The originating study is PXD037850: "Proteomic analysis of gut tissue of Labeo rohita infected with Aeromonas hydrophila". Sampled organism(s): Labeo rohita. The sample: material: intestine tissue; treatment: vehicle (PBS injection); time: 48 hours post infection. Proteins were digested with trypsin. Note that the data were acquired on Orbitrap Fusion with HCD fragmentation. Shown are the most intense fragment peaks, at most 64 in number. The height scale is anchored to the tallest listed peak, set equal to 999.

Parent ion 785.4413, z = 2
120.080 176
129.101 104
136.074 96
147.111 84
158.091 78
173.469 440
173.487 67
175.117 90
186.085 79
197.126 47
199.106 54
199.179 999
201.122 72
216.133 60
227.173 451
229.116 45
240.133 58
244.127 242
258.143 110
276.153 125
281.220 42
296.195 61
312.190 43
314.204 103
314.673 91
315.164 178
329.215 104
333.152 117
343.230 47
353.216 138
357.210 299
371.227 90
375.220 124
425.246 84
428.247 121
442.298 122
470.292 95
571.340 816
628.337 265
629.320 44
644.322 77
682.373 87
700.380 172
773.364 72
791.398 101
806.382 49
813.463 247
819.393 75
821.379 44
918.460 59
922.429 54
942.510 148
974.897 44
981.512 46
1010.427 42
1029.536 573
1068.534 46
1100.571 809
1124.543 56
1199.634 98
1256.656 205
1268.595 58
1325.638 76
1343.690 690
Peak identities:
- y1, 147.111
- y2, 276.153
- y3, 375.220
- y5, 571.340
- y6, 700.380
- y7, 813.463
- y8, 942.510
- y9, 1029.536
- y10, 1100.571
- y11, 1199.634
- y12, 1256.656
- y13, 1343.690
- b2, 227.173
- b3, 314.204
- b4, 371.227
- b5, 470.292
- y1-H2O, 129.101
- y2-H2O, 258.143
- y3-H2O, 357.210
- y6-H2O, 682.373
- b3-H2O, 296.195
- b4-H2O, 353.216
- b10-H2O, 981.512
- a2, 199.179
- a4, 343.230
- a5, 442.298
- PV internal, 197.126
- IS internal, 201.122
- VE internal, 229.116
- SGVA internal, 315.164
Peptide call: IISGVASELEPVVEK (0.99)
Mods: none | Monoisotopic mass: 1568.8661 Da | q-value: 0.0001 | Residues the ladder does not order: P11-V12
Apparently also in the isolation window: KDLYANNVLSGGTTMYPGIADR (3+), giving y1 175.117, b2 244.127, y6 628.337, y7 791.398, b7 819.393, b8 918.460